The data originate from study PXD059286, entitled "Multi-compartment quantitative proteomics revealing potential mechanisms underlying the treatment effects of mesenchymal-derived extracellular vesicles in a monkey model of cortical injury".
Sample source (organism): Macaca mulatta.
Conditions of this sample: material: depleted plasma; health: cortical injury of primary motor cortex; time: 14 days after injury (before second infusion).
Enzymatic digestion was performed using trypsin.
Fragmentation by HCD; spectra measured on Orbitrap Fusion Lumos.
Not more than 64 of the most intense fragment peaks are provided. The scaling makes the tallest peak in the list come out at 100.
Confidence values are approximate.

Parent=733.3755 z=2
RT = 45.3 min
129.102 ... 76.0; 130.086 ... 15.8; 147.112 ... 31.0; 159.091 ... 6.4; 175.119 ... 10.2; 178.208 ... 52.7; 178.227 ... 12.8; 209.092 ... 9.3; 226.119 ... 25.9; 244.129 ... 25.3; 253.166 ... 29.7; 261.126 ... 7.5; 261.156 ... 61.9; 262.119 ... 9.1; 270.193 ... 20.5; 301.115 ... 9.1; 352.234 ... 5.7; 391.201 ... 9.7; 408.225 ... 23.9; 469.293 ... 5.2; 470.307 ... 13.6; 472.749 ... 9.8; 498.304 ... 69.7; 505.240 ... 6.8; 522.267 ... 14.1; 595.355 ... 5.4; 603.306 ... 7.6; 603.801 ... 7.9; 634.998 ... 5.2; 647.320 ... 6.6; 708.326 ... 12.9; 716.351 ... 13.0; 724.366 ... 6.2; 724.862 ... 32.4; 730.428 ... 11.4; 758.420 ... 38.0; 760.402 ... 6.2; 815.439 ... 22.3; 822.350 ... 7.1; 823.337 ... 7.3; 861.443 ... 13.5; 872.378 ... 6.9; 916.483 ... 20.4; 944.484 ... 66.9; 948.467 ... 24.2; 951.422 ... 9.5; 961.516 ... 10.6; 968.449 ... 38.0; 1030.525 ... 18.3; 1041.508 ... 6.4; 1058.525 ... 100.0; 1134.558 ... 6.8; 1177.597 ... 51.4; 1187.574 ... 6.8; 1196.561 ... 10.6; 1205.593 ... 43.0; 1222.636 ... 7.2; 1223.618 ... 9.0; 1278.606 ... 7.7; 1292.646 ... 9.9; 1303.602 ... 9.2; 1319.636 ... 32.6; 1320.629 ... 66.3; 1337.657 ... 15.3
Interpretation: LRVEPYGENFNK
Confidence: 0.99
Modified residues: none
Monoisotopic mass: 1464.7361 Da
Share of listed intensity explained: 73%
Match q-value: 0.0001
Neutral mass: 1464.736 Da
Order not shown by the fragments: L1-R2, V3-E4
Assignments: 129.102 [y1-H2O+] | 130.086 [y1-NH3+] | 147.112 [y1+] | 244.129 [y2-NH3+] | 253.166 [b2-NH3+] | 261.126 [internal PY] | 261.156 [y2+] | 262.119 [internal NF] | 270.193 [b2+] | 301.115 [internal GEN] | 352.234 [b3-NH3+] | 391.201 [y3-NH3+] | 408.225 [y3+] | 470.307 [a4+] | 472.749 [b8++] | 498.304 [b4+] | 505.240 [y4-NH3+] | 522.267 [y4+] | 595.355 [b5+] | 603.306 [b10++] | 708.326 [y6+] | 724.366 [p-H2O++] | 724.862 [p-NH3++] | 730.428 [a6+] | 758.420 [b6+] | 815.439 [b7+] | 916.483 [a8+] | 944.484 [b8+] | 951.422 [y8-NH3+] | 968.449 [y8+] | 1030.525 [a9+] | 1041.508 [b9-NH3+] | 1058.525 [b9+] | 1177.597 [a10+] | 1187.574 [b10-H2O+] | 1196.561 [y10+] | 1205.593 [b10+] | 1319.636 [b11+]